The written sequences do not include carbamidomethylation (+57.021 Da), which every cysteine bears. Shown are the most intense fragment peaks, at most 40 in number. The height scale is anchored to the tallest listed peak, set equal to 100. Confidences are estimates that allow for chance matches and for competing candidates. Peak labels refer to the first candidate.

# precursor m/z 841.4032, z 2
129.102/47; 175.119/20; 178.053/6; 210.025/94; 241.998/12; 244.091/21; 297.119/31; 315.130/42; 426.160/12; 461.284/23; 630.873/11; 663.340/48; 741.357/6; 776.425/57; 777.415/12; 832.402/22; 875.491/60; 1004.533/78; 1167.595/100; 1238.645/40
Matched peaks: 175.119 y1 +R, 461.284 y4 +ASK, 663.340 y6 +SD, 776.425 y7 +L, 875.491 y8 +V, 1004.533 y9 +E, 1167.595 y10 +Y, 1238.645 y11 +A, 741.357 y13²⁺ +NE, 315.130 b3 +EAN, 297.119 b3-H2O, 426.160 b4-H2O, 832.402 p-H2O²⁺, 244.091 NE internal
Sequence: EANEAYEVLSDASKR, 0.99
Modified residues: none | Theoretical neutral mass: 1680.7955 Da | Matched intensity: 75% | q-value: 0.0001 | From protein: Chaperone protein DnaJ (dnaJ, Q88DU3) | Residues: 49-63 | Species: Pseudomonas putida

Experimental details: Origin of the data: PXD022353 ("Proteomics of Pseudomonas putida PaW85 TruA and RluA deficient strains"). The biological material was derived from Pseudomonas putida KT2440. Recorded for this sample: strain: PaW85 (KT2440 isogenic); material: whole cells; genotype: rluA deletion; medium: M9 glucose + casamino acids; time: mid-log phase. The proteins underwent trypsin digestion. Instrument used: LTQ Orbitrap XL.